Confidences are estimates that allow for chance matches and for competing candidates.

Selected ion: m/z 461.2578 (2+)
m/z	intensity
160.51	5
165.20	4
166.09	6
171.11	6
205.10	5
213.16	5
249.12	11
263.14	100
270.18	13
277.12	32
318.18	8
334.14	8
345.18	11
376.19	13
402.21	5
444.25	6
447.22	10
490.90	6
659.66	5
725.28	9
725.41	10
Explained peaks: y2 = 263.14; b2 = 277.12; int VLG = 270.18; b3 = 376.19; a2 = 249.12; y1 = 166.09; int LG = 171.11; int VL = 213.16
Rank 1: FEVLGIPF, strong
PTMs: none
Formula: C47H68N8O11
Calculated monoisotopic mass: 920.5008 Da
Matched intensity: 66%
Backbone bonds with an ion: 4 of 7
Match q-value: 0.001
Protein's organism: Homo sapiens
Measured neutral mass: 920.501 Da
Termini: one end was not made by the enzyme
Residues whose order the peaks leave open: F1-E2, L4-I6

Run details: The origin of the sample is Homo sapiens. The peptides result from digestion with trypsin. Measured on Q Exactive HF. Where isotope peaks gave a fragment's charge, it was converted to its singly charged m/z.